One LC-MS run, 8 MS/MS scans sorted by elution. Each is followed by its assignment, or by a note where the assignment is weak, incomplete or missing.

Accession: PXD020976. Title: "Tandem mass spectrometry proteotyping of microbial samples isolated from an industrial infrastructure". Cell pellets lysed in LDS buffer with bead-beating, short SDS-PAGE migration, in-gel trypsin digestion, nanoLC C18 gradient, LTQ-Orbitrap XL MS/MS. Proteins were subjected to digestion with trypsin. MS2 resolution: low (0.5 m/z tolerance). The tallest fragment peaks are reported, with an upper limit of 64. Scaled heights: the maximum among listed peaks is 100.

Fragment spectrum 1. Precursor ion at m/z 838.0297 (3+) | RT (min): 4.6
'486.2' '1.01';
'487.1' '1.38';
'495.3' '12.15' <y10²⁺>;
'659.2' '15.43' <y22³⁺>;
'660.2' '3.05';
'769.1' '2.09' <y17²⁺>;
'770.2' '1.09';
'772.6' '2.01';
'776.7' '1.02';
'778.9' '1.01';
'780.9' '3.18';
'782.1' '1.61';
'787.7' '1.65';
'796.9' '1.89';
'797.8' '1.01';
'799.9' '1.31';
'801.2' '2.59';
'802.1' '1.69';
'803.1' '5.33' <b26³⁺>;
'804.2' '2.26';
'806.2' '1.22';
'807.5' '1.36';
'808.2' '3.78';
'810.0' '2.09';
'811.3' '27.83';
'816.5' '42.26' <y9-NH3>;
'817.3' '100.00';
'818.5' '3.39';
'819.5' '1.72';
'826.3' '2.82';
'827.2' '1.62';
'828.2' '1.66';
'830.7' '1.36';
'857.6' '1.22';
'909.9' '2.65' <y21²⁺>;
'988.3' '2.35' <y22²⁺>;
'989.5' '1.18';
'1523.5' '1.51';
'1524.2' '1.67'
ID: M(+15.99)TSSDRPGAGGSSGGSDRPGGSGSRES
How sure: 60%

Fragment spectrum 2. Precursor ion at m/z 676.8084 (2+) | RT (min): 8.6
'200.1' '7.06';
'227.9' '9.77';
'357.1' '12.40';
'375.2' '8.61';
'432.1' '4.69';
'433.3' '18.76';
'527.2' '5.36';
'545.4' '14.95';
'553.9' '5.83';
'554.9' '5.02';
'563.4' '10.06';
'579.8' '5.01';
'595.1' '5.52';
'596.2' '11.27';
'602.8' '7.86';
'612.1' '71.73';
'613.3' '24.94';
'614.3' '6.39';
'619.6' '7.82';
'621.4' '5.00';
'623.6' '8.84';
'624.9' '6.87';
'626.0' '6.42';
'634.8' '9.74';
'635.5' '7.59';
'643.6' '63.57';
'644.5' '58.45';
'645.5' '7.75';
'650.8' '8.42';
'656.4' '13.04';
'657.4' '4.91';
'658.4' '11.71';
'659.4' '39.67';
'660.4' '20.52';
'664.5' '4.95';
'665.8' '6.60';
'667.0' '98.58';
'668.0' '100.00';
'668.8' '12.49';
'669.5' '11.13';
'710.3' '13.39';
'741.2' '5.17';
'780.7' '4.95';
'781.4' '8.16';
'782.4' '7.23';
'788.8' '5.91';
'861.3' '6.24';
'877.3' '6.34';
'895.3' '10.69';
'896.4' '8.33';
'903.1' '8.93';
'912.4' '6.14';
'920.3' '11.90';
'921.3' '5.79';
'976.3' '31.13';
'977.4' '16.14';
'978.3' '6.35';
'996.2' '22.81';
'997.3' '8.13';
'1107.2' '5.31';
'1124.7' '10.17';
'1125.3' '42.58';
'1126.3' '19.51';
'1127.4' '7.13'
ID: none found

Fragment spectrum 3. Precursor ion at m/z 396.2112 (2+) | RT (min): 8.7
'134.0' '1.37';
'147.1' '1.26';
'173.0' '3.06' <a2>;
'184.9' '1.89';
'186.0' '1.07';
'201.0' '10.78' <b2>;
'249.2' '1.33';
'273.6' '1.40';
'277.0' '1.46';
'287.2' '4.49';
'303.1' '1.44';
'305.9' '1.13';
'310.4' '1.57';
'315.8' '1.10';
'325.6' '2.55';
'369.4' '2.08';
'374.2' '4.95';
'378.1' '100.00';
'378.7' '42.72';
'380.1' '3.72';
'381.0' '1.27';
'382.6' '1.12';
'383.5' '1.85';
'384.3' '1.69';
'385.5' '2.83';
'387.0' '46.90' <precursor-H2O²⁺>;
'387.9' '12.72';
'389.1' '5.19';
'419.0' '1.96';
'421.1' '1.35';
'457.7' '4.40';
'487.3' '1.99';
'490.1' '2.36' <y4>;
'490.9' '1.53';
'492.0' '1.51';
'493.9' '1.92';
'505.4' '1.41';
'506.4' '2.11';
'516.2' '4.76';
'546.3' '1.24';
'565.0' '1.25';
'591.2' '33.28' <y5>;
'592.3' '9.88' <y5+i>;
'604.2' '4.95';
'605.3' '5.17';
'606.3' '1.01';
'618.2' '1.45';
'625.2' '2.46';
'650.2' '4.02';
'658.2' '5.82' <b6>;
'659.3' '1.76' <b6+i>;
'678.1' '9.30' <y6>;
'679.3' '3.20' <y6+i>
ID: ISTDKID
How sure: 50%

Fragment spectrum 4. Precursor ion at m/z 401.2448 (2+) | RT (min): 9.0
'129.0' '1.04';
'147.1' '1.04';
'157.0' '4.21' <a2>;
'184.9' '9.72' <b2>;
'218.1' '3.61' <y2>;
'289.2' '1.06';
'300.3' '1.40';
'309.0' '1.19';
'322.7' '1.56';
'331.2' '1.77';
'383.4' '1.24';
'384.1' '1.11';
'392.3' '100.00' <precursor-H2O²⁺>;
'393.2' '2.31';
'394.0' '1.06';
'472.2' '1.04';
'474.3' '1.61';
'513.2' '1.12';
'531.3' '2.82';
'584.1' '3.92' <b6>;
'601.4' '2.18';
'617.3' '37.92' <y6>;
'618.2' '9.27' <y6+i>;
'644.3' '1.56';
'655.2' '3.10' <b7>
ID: ALSQIAAK
How sure: 65%

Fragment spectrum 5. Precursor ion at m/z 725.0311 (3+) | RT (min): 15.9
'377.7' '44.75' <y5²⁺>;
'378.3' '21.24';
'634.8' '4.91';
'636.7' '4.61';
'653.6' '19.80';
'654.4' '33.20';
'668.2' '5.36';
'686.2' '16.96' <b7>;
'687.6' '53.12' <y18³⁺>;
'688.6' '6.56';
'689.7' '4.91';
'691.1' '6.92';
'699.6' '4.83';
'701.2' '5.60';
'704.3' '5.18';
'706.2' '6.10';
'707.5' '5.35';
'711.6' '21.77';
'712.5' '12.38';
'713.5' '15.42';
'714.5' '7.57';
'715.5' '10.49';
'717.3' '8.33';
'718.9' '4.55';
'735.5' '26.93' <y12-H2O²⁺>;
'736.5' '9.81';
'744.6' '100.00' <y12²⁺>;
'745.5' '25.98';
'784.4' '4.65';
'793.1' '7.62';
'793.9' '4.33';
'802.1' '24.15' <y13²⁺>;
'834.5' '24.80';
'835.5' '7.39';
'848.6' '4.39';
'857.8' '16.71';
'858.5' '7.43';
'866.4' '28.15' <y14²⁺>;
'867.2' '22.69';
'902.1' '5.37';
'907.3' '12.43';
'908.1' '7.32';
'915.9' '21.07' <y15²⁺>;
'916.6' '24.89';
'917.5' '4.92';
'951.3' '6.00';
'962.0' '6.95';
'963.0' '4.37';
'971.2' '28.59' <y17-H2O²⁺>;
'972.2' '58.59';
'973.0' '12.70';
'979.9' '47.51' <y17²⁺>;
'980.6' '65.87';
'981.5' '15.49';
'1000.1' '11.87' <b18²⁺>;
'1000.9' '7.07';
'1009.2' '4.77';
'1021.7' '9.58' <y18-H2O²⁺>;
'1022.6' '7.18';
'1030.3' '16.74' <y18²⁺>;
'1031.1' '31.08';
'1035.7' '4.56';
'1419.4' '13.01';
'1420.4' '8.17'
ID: ITGAVEDSGGFRNDYFLRR
How sure: 99%
Modifications: none; Backbone bonds with an ion: 8 of 18

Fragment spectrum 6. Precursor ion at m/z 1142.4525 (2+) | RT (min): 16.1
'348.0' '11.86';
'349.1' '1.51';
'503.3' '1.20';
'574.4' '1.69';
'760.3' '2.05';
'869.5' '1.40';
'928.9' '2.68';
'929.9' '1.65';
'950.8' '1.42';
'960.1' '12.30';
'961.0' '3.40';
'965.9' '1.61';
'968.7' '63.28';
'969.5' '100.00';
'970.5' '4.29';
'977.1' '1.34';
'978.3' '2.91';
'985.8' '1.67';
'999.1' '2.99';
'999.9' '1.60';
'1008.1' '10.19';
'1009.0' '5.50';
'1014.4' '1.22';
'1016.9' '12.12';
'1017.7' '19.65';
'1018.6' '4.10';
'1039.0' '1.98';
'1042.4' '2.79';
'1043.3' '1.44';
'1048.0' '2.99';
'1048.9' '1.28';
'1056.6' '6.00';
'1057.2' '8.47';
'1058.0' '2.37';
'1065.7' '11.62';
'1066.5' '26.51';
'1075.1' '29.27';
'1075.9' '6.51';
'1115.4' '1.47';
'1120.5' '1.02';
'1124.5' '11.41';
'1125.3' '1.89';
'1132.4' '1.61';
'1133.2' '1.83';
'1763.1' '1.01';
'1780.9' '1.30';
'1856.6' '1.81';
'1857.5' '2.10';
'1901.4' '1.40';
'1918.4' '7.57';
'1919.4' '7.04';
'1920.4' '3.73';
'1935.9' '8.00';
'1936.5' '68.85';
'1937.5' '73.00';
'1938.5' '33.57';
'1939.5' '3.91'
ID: not identified

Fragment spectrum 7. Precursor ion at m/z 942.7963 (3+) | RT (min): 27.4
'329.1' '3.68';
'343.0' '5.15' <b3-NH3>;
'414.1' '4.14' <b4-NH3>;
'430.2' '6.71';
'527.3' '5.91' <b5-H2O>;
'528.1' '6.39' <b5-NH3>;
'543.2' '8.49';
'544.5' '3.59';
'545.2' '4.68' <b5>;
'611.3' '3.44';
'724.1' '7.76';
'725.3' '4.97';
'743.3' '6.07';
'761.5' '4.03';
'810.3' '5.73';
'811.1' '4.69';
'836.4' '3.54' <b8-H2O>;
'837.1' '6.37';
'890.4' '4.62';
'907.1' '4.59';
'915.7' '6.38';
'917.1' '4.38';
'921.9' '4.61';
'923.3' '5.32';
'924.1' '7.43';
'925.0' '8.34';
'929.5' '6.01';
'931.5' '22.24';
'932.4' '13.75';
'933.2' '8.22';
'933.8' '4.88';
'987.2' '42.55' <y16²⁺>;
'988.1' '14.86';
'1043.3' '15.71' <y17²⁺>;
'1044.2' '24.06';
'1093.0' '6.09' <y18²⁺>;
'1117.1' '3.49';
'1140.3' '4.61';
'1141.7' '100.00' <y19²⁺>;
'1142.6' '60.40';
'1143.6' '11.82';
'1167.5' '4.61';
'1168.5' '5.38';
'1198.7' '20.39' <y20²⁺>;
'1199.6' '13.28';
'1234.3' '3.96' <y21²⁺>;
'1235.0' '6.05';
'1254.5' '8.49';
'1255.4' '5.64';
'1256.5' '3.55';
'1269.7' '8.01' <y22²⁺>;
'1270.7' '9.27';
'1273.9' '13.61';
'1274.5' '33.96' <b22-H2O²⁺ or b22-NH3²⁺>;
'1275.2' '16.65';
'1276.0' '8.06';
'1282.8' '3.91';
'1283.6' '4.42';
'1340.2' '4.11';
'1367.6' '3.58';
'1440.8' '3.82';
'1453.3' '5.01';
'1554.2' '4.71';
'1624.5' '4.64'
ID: QC(+57.02)AANPVLSPC(+57.02)IFEYVYLARPDSR
How sure: 90%
Modifications: carbamidomethylation on C2 and carbamidomethylation on C11; Backbone bonds with an ion: 7 of 23

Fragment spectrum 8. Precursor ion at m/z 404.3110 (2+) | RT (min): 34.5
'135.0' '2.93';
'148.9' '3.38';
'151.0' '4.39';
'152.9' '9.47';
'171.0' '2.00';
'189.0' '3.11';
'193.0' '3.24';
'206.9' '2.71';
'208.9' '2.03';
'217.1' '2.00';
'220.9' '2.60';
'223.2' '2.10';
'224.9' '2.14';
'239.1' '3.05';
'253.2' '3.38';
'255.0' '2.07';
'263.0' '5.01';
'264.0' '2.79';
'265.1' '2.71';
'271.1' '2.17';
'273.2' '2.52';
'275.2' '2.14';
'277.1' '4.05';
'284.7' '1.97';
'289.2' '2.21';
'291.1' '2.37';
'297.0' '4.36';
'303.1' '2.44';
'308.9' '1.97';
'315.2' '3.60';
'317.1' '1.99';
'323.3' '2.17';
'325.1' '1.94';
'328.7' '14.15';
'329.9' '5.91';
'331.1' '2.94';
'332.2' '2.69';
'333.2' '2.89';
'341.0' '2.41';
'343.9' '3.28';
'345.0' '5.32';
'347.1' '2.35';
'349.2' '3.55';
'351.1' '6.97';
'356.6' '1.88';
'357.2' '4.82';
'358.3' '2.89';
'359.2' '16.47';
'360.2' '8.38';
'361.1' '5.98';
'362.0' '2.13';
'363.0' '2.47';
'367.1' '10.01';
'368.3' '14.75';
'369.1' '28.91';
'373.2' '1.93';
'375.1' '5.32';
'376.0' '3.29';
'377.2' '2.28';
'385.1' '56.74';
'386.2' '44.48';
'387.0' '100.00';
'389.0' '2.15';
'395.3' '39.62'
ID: unidentified